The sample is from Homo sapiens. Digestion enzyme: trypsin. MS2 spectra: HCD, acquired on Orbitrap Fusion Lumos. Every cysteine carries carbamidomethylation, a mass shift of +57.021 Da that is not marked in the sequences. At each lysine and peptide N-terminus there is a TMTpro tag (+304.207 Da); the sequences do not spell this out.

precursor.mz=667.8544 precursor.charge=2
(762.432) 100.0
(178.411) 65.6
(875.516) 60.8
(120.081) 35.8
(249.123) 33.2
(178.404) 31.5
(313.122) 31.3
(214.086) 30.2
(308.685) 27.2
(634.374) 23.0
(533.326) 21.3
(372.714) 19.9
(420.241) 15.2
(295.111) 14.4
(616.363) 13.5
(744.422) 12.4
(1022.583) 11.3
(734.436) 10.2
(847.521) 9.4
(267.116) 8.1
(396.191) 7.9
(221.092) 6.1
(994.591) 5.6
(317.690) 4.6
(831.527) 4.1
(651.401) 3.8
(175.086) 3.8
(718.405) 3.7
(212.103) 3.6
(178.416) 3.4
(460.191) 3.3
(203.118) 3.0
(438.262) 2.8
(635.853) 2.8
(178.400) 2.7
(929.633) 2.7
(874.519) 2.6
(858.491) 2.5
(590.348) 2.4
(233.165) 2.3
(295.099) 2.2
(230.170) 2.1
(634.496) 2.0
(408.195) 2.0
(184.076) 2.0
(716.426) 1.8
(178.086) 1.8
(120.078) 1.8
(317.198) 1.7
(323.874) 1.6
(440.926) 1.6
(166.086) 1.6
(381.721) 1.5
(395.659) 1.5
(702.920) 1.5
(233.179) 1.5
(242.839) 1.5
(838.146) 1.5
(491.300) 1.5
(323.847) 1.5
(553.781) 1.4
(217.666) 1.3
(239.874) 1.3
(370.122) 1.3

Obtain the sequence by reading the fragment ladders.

The precursor ion at m/z 667.8544 carries charge 2+, so its neutral mass is 1333.694 Da.

With water plus a proton (19.018) as the starting point, the y ladder from the C-terminus reads:
y1 166.086: +147.068 = F
y2 313.122: +147.036 = M(+15.99)
y3 460.191: +147.069 = F
Step from the final y ion to the whole peptide (MH+): 874.51 = a gap, left open

b ladder as read from the N-terminus, with a proton (1.007) as the base:
b1 420.241: +419.234 = D with the terminal +304.21
b2 533.326: +113.085 = L/I
b3 634.374: +101.048 = T
b4 762.432: +128.058 = Q
b5 875.516: +113.084 = L/I
b6 1022.583: +147.067 = F
From the last b ion up to MH+ less water: 294.11 = tentatively F + M(+15.99), or M + Y, order unknown

The assignment is DLTQLFM(+15.99)F, and calculation gives its mass as 1333.691 Da. Caveat: nothing in these steps tells L from I.

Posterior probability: 99%
Peaks accounted for: 166.086 = y1, 313.122 = y2, 460.191 = y3, 420.241 = b1, 533.326 = b2, 634.374 = b3, 762.432 = b4, 875.516 = b5, 1022.583 = b6, 249.123 = y2-CH4SO, 295.111 = y2-H2O, 396.191 = y3-CH4SO, 616.363 = b3-H2O, 744.422 = b4-H2O, 858.491 = b5-NH3, 734.436 = a4, 847.521 = a5, 994.591 = a6, 635.853 = precursor-CH4SO 2+, 408.195 = int(LFM(+15.99)), 120.081 = Imm-F